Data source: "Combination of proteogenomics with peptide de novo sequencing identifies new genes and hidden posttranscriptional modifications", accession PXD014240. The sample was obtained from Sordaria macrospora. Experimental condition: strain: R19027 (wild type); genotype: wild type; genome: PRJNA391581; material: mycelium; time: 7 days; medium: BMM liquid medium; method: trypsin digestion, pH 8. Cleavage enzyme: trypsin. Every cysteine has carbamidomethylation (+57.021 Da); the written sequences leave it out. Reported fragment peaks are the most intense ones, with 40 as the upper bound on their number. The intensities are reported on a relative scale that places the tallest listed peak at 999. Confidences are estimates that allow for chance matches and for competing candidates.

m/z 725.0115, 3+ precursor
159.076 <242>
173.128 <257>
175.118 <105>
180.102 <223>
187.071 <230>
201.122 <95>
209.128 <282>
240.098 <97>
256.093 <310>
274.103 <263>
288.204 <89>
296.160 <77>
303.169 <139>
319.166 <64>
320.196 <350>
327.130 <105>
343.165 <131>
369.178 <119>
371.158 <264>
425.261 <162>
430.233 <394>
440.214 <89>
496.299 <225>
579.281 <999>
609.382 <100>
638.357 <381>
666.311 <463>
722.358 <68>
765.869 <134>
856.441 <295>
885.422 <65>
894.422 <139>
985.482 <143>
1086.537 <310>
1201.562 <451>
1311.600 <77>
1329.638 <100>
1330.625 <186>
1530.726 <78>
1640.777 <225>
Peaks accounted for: 175.12 -> y1 +R | 288.20 -> y2 +I | 425.26 -> y3 +H | 496.30 -> y4 +A | 609.38 -> y5 +I | 856.44 -> y7 +SC | 985.48 -> y8 +E | 1086.54 -> y9 +T | 1201.56 -> y10 +D | 187.07 -> b2 +DA | 274.10 -> b3 +S | 1311.60 -> y11-18 | 1640.78 -> y14-17 | 256.09 -> b3-18 | 369.18 -> b4-18 | 159.08 -> a2 | 173.13 -> SI-28 internal | 201.12 -> SI internal
Putative IDs:
- DASIEQSLQDTESCIAHIR: very high
Modifications: only the fixed ones | Molecular formula: C88H145N27O35S | Precursor mass error: +0.4 ppm | Bond coverage: 11 of 18 | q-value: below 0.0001 | Organism: Sordaria macrospora | Neutral mass: 2172.013 Da | Residues the ladder does not order: D1-A2, I4-Q9, S13-C14